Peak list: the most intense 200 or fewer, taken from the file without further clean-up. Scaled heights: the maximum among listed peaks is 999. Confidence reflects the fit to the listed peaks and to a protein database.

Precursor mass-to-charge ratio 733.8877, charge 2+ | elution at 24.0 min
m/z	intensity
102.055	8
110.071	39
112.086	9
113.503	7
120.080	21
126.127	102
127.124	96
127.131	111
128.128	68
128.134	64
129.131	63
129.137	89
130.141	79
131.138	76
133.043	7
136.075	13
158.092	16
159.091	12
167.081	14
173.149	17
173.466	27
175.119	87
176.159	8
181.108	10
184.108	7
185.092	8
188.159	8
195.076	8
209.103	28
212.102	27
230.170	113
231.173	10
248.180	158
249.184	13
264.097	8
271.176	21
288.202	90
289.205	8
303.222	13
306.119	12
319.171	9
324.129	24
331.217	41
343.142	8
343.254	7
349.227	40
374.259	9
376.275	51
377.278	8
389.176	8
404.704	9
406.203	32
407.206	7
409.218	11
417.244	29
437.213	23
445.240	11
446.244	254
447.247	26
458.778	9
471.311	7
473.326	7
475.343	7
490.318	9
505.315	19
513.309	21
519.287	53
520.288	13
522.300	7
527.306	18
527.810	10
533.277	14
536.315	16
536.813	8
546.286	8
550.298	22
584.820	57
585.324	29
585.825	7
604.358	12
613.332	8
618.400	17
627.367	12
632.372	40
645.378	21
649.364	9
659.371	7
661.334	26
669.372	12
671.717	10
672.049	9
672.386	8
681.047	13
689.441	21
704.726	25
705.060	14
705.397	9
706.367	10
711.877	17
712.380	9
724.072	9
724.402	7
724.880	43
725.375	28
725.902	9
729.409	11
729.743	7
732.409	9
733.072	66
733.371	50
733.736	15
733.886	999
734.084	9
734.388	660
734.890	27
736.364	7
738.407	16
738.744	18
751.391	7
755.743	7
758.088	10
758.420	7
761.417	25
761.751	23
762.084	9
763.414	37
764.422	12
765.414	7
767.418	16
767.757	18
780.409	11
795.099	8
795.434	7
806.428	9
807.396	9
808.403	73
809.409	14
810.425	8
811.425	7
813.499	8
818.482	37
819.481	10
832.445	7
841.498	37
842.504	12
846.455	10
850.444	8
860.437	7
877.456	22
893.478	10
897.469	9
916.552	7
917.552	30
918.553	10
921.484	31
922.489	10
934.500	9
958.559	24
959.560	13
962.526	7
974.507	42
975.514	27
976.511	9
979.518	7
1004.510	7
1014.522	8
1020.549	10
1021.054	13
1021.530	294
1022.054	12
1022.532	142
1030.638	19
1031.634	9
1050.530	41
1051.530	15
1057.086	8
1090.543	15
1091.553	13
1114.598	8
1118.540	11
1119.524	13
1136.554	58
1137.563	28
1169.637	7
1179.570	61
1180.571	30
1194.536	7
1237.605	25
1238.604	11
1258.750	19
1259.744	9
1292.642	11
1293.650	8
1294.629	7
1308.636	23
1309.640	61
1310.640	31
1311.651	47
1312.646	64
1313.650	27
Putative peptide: (+229.16)-TN(+0.98)SQFIEELR
Conf.: high
Other contenders: none in contention
Mods: a TMT 6/10/11-plex tag on the N-terminus and deamidation on N2; Elemental formula: C61[13C]4H104N15[15N]O22; Intensity explained: 62%; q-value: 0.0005; From protein: Phosphotransferase (CTHT_0014980, G0S1V6); Protein positions: 511-520; Organism: Chaetomium thermophilum; Order not fixed by the main ion series: none
Matched peaks:
175.12 → y1
288.20 → y2
417.24 → y3
546.29 → y4
659.37 → y5
934.50 → y7
1021.53 → y8
1136.55 → y9
331.22 → b1
446.24 → b2
533.28 → b3
661.33 → b4
808.40 → b5
921.48 → b6
1050.53 → b7
1179.57 → b8
1292.64 → b9
158.09 → y1-17
271.18 → y2-17
1004.51 → y8-17
1118.54 → y9-18
1119.52 → y9-17
303.22 → a1
780.41 → a5
1022.53 → a7
724.88 → precursor-18^2
733.89 → precursor^2
102.06 → immonium E
112.09 → immonium R-17
120.08 → immonium F
230.17 → cleaved tag
126.13 → tag reporter
127.12 → tag reporter
127.13 → tag reporter
128.13 → tag reporter
128.13 → tag reporter
129.13 → tag reporter
129.14 → tag reporter
130.14 → tag reporter
131.14 → tag reporter
231.17 → cleaved tag+i
289.21 → y2+i
447.25 → b2+i
725.38 → precursor-18^2+i
734.39 → precursor^2+i
734.89 → precursor^2+2i
809.41 → b5+i
922.49 → b6+i
1051.53 → b7+i
1137.56 → y9+i
1180.57 → b8+i
1293.65 → b9+i

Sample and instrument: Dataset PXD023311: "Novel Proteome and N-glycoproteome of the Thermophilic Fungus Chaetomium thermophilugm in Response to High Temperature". The analysed material came from Thermochaetoides thermophila. Experimental condition: strain: CGMCC 3.17990; material: mycelium; medium: CCM medium; time: 3 days growth; temperature: 30, 50 and 55 °C mixed in one TMT set; fraction: 5. The proteins underwent trypsin digestion. Acquisition details: instrument Q Exactive Plus, fragmentation HCD.